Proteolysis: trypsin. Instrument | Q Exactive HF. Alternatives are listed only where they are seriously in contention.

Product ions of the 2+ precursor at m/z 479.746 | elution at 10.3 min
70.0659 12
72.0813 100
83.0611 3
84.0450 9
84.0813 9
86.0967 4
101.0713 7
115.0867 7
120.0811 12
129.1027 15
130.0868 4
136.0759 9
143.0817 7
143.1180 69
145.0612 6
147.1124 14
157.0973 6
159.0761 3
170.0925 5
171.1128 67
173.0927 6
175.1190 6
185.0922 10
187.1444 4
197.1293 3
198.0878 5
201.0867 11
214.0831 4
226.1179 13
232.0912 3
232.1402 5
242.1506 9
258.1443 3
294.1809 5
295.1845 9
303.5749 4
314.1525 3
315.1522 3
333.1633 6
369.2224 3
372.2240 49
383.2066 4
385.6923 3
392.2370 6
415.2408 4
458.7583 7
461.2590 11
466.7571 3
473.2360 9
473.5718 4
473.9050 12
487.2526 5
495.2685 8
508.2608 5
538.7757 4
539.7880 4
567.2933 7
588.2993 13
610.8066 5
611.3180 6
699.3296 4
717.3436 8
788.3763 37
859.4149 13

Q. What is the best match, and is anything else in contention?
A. VAAETDPQK
P(correct): 99%
Other contenders: -

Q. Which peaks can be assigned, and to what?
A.
V immonium 72.0813
a(2) 143.1180
b(2) 171.1128
y(3) 372.2240
y(7) 788.3763
y(1)-H2O 129.1027
y(1) 147.1124
y(5) 588.2993
y(8) 859.4149
int(PQ) 226.1179
P immonium 70.0659
int(AE) 201.0867
b(3) 242.1506
K-NH3 immonium 84.0813
E-H2O immonium 84.0450
y(6) 717.3436
int(AA) 143.0817
int(AA-CO) 115.0867
Q immonium 101.0713
int(AE-CO) 173.0927
y(4) 487.2526
y(1)-NH3 130.0868
y(6)-H2O 699.3296
y(7)-H2O++ 385.6923
y(2)-NH3 258.1443

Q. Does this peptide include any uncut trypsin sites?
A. It has none.